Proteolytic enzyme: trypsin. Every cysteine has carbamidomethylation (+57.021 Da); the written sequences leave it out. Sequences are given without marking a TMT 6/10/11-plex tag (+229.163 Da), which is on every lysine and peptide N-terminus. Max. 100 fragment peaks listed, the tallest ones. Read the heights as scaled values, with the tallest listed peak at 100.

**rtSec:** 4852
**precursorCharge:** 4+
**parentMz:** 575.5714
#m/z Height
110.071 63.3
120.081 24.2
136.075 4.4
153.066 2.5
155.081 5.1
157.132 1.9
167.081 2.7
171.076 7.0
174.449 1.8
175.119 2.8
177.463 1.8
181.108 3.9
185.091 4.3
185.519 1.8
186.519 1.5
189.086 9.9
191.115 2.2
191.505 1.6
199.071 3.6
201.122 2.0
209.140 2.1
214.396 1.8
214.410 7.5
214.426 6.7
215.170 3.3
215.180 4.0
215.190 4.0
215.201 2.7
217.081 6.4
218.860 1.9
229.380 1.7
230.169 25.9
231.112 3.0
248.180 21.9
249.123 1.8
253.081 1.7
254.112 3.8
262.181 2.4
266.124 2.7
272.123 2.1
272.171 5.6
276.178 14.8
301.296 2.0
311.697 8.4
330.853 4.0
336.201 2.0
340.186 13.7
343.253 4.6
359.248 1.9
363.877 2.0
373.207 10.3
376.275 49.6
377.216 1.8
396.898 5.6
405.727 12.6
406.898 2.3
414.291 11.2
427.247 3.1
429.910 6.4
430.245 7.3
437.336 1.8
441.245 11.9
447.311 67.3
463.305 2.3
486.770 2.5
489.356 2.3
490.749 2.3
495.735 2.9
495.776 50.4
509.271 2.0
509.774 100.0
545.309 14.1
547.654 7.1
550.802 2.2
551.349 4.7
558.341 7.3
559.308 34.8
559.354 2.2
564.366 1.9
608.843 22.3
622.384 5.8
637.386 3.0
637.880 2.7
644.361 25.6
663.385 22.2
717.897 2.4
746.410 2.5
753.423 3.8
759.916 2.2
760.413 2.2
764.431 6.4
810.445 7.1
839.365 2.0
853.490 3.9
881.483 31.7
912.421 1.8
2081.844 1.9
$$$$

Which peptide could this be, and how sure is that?
LAHAMGAHVVAFTTSEAK (prob. 99%)

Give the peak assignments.
110.071 (immonium H); 120.081 (immonium F); 171.076 (TS-18 internal); 189.086 (TS internal); 199.071 (SE-18 internal); 217.081 (SE internal); 230.169 (tag ion); 231.112 (FT-18 internal); 249.123 (FT internal); 266.124 (GAH internal); 276.178 (b3^2); 311.697 (b4^2); 336.201 (HVV internal); 340.186 (b8^3); 343.253 (b1); 359.248 (y1-17); 373.207 (b9^3); 376.275 (y1); 377.216 (b5^2); 405.727 (b6^2); 414.291 (b2); 429.910 (b11^3); 430.245 (b11^3 isotope); 441.245 (b7^2); 447.311 (y2); 509.774 (b8^2); 551.349 (b3); 558.341 (y3-18); 559.308 (b9^2); 608.843 (b10^2); 622.384 (b4); 644.361 (b11^2); 663.385 (y4); 717.897 (b12^2); 753.423 (b5); 764.431 (y5); 810.445 (b6); 853.490 (a7); 881.483 (b7)